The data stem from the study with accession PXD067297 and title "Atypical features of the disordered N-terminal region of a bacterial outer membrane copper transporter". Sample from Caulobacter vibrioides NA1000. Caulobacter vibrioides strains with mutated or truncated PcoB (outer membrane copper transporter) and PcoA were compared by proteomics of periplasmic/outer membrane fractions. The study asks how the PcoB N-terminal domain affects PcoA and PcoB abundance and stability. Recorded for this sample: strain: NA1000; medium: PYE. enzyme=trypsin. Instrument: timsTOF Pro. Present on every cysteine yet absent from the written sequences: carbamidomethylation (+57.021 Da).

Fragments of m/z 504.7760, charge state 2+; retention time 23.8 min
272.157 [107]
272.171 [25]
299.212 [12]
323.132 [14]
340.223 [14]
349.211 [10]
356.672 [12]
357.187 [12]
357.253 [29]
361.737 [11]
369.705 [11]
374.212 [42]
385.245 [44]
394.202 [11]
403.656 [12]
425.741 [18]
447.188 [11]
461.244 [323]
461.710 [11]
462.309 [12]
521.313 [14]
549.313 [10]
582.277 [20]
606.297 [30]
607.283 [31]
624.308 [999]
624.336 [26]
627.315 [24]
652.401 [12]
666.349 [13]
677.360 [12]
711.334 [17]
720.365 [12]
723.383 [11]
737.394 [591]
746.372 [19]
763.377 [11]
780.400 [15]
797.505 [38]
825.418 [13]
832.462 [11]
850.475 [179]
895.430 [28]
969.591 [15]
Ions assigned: y3 +QAR at 374.212; y4 +S at 461.244; y5 +Y at 624.308; y6 +L at 737.394; y7 +L at 850.475; y7^2 at 425.741; b3 +SAL at 272.157; b4 +L at 385.245; y3-17 at 357.187; y5-18 at 606.297; y5-17 at 607.283; y6-17 at 720.365; y7-18 at 832.462; b7-17 at 746.372
Ranking:
1. SALLYSQAR, near certain, 99%
Modified residues: none | Theoretical neutral mass: 1007.5400 Da | Backbone bonds with an ion: 5 of 8 | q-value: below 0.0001 | From protein: TonB-dependent outer membrane receptor (CCNA_01034, A0A0H3C8G9) | Location: 559-567 | Protein's organism: Caulobacter vibrioides | Observed mass: 1007.537 Da | Stretches of unproven order: S1-A2, Q7-R9